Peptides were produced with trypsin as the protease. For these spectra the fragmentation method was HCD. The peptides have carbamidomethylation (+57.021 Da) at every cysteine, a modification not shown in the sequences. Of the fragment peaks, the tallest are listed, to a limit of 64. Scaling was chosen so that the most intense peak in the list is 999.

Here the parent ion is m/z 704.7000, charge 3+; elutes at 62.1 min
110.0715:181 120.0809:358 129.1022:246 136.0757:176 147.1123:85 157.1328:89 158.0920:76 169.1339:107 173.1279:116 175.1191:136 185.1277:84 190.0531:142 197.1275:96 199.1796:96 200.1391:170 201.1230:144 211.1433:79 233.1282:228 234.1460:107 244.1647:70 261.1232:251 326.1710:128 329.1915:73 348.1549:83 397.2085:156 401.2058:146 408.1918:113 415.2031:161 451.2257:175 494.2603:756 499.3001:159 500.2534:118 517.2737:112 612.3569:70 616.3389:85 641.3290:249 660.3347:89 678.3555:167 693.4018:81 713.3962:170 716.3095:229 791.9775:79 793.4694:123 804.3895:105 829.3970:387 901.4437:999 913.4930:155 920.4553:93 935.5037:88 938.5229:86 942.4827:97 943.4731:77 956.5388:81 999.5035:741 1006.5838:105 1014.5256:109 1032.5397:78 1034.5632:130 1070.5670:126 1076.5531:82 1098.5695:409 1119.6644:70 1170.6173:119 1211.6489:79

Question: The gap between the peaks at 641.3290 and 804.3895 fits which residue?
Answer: They sit 163.0605 apart, and that matches tyrosine (Y) (residue mass 163.0633).

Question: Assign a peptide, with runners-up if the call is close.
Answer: [+42.0106]-TACARNIIGVIPYFPYSK
P(correct): 0.99

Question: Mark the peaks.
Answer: 120.0809 immonium F; 129.1022 y1-H2O; 136.0757 immonium Y; 147.1123 y1; 211.1433 IP internal; 233.1282 PY-CO internal; 234.1460 y2; 261.1232 PY internal; 348.1549 PYS internal; 397.2085 y3; 408.1918 PYF internal; 415.2031 b7^2; 451.2257 y7^2; 494.2603 y4; 500.2534 b9^2; 641.3290 y5; 716.3095 b6; 804.3895 y6; 829.3970 b7; 901.4437 y7; 942.4827 b8; 999.5035 b9; 1014.5256 y8; 1098.5695 b10; 1170.6173 y10; 1211.6489 b11

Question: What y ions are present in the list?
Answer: y1, y2, y3, y4, y5, y6, y7, y8 and y10.